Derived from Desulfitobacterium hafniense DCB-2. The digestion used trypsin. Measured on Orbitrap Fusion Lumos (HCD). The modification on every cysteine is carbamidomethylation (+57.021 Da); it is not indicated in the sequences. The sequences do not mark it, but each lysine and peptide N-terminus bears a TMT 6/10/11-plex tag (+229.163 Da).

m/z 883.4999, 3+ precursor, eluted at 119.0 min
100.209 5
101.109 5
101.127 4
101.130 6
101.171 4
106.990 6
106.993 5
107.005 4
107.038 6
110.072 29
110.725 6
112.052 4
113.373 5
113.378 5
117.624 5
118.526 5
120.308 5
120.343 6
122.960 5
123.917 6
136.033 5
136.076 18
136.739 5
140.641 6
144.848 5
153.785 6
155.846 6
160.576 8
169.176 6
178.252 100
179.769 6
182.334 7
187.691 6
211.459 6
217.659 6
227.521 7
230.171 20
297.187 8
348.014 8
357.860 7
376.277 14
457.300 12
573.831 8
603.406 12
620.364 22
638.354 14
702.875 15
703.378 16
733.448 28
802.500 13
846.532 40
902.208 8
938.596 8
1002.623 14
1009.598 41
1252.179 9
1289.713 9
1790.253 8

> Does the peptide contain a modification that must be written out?
Nope.

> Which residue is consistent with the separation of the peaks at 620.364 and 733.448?
Subtraction gives 113.084, which matches the residue mass of leucine or isoleucine (L/I) (113.084).

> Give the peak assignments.
376.277: y1, 603.406: y3, 802.500: y5, 1002.623: y7, 457.300: b2, 620.364: b3, 733.448: b4, 846.532: b5, 1009.598: b6, 573.831: b7++, 638.354: b8++, 702.875: b9++, 110.072: immonium H, 136.076: immonium Y, 230.171: whole tag, 703.378: b9++ M+1

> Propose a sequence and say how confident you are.
NIYLLYHEELESLAQNIK
Probability: 0.99
Lower-ranked matches: none close